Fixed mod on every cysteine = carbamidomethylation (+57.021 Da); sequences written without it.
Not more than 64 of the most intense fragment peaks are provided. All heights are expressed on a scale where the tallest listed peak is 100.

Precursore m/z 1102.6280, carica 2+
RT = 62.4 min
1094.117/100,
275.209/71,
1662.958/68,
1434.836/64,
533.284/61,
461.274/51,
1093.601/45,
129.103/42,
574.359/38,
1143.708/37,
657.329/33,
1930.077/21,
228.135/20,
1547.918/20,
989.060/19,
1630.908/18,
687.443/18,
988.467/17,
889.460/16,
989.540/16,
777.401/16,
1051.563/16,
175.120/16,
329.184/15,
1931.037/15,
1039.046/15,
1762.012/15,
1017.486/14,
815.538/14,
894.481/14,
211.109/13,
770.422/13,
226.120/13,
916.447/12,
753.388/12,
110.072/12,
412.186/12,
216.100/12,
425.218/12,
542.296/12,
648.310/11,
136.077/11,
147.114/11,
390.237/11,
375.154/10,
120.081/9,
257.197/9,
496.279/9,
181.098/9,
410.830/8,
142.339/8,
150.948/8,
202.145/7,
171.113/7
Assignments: y1-H2O 129.103 | imm. Y 136.077 | y1 147.114 | b2-NH3 211.109 | int NT 216.100 | b2 228.135 | y2-H2O 257.197 | y2 275.209 | b3 329.184 | y3 390.237 | b4-H2O 425.218 | y4 461.274 | b5 542.296 | y5 574.359 | b6 657.329 | y6 687.443 | b7-NH3 753.388 | y7 815.538 | b8-NH3 916.447 | y17(2+) 989.060 | precursor-NH3(2+) 1094.117 | y10 1143.708 | y12 1434.836 | y13 1547.918 | y14 1662.958 | y15 1762.012
Candidate: LNTNVDLYQSLQKLLADKK
Estimated confidence: 99%
PTMs: none | Chemical formula: C98H166N26O31 | Monoisotopic mass: 2203.2212 Da | Explained intensity: 63% | Backbone bonds with an ion: 14 of 18 | Protein: Mitochondrial intermediate peptidase (MIPEP, Q99797) | Location: 152-170 | Protein's organism: Homo sapiens | Precursor neutral mass: 2203.241 Da

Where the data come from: Taxon: Homo sapiens. Proteins were subjected to digestion with trypsin. Note that fragmentation was by HCD.